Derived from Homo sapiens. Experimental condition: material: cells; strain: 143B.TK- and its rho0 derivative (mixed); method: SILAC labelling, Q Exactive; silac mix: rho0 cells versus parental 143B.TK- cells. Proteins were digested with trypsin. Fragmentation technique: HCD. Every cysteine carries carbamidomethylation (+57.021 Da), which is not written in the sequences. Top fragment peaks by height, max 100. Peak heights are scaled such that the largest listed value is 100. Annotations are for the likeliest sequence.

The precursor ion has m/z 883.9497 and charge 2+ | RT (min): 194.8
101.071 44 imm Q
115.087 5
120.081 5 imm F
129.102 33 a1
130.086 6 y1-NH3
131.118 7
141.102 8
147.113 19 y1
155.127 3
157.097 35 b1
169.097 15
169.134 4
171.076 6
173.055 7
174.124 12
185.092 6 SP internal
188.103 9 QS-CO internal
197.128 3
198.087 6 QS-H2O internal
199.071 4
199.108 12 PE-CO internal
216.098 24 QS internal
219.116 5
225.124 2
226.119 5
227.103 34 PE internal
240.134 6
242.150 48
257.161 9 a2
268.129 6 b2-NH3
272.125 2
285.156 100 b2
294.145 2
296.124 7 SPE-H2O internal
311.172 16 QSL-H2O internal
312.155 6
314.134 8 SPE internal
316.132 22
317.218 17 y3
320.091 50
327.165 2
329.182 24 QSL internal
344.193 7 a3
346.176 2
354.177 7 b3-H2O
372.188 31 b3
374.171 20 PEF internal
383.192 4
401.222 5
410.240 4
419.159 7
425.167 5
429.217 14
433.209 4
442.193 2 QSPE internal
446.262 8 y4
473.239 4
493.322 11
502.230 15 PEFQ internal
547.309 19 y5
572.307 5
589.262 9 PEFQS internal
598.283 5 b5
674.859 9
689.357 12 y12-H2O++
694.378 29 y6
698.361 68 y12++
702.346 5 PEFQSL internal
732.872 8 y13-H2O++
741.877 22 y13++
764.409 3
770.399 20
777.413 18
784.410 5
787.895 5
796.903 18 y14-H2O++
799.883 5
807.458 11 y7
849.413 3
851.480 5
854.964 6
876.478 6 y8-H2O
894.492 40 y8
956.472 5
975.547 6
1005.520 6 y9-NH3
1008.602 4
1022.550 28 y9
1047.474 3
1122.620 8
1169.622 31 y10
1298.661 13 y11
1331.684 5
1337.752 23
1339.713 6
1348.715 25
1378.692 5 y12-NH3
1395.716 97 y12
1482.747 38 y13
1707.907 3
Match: [+43.0058]-LQSPEFQSLFTEGLK
Est. probability: 99%
Mods: carbamylation on the N-terminus; Calculated monoisotopic mass: 1765.8887 Da; Share of listed intensity explained: 68%; From protein: CCA tRNA nucleotidyltransferase 1, mitochondrial (TRNT1, Q96Q11)